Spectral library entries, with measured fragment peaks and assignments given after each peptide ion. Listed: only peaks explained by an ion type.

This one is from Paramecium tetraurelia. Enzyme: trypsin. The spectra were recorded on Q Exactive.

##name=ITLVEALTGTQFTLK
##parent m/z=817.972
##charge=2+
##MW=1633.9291
120.082:8 "imm F"
129.102:14 "y1-18"
130.085:12 "y1-17"
147.113:11 "y1"
185.166:15 "internal-LV-28"
187.144:9 "a2"
197.129:64 "b2-18"
201.088:8 "internal-EA"
213.159:15 "internal-LV"
215.139:47 "b2"
310.213:91 "b3-18"
314.209:28 "internal-TLV"
328.225:17 "b3"
361.245:11 "y3"
794.435:58 "y7"
895.481:100 "y8"
1008.572:40 "y9"
1061.615:12 "y10-18"
1079.604:47 "y10"
1190.627:14 "y11-18"
1208.650:79 "y11"
Confidence in the match: 0.99

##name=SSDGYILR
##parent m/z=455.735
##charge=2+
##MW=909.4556
136.076:100 "imm Y"
271.178:5 "y2-17"
401.287:24 "y3"
564.353:12 "y4"
621.372:57 "y5"
736.399:65 "y6"
823.425:10 "y7"
Confidence in the match: 0.99

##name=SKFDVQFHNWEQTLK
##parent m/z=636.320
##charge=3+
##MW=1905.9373
102.056:3 "imm E"
110.072:12 "imm H"
120.082:9 "imm F"
129.103:100 "y1-18"
147.113:13 "y1"
198.123:5 "b2-18"
199.104:3 "b2-17"
216.135:13 "b2"
472.280:3 "y4-17"
489.293:4 "y4"
528.271:5 "y8(2+)"
601.801:3 "y9(2+)"
618.350:6 "y5"
656.821:7 "y10-18(2+)"
709.827:2 "b11(2+)"
715.362:9 "y11(2+)"
772.874:11 "y12(2+)"
804.424:8 "y6"
837.902:4 "y13-17(2+)"
846.413:26 "y13(2+)"
918.464:14 "y7"
1055.525:12 "y8"
1202.593:10 "y9"
1330.637:3 "y10"
Confidence in the match: 0.99

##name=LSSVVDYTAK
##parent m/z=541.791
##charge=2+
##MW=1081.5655
129.103:98 "y1-18"
130.086:26 "y1-17"
136.076:100 "imm Y"
173.129:41 "a2"
183.113:15 "b2-18"
201.124:29 "b2"
218.149:11 "y2"
319.199:17 "y3"
482.262:30 "y4"
597.290:35 "y5"
696.357:73 "y6"
795.422:18 "y7"
882.456:52 "y8"
969.490:42 "y9"
Confidence in the match: 0.99